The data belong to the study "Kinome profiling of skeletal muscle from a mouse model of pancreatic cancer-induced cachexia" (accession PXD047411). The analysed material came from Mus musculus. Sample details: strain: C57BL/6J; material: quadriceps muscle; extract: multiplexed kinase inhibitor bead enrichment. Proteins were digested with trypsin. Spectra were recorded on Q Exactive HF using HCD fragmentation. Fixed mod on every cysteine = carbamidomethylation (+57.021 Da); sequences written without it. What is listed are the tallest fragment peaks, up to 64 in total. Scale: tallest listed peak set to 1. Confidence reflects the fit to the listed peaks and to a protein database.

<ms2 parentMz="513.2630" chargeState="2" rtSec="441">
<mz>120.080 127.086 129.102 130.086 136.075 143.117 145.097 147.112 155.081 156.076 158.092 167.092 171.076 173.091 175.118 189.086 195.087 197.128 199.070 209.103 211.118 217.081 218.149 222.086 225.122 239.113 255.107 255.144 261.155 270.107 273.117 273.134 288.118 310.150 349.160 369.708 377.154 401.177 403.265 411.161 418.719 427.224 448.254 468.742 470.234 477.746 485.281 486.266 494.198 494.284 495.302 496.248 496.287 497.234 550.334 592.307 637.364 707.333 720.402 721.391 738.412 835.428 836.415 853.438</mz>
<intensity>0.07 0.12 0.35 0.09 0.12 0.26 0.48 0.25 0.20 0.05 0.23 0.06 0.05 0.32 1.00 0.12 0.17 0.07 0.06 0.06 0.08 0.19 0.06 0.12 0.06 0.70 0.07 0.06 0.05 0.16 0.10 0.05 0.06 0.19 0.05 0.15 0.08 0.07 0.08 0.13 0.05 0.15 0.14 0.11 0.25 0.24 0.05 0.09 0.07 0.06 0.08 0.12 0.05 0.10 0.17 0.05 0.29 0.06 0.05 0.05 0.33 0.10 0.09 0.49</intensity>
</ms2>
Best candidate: ATDTSFK[Methyl]NK, high, 90%
Mods: methylation on K7
Molecular formula: C44H72N12O16
Precursor mass error: -7.3 ppm
Bonds covered: 8 of 8
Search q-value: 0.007
Measured neutral mass: 1024.511 Da
Residues whose order the peaks leave open: none
Peak annotations: y1 at 147.11 | y2 at 261.16 | y3 at 403.27 | y4 at 550.33 | y5 at 637.36 | y6 at 738.41 | y6++ at 369.71 | y7 at 853.44 | y7++ at 427.22 | y8++ at 477.75 | b2 at 173.09 | b3 at 288.12 | y1-H2O at 129.10 | y1-NH3 at 130.09 | y6-H2O at 720.40 | y6-NH3 at 721.39 | y7-H2O at 835.43 | y7-NH3 at 836.42 | y8-H2O++ at 468.74 | b2-H2O at 155.08 | b3-H2O at 270.11 | a2 at 145.10 | TS-H2O internal at 171.08 | TS internal at 189.09 | TD-H2O internal at 199.07 | TD internal at 217.08 | F immonium at 120.08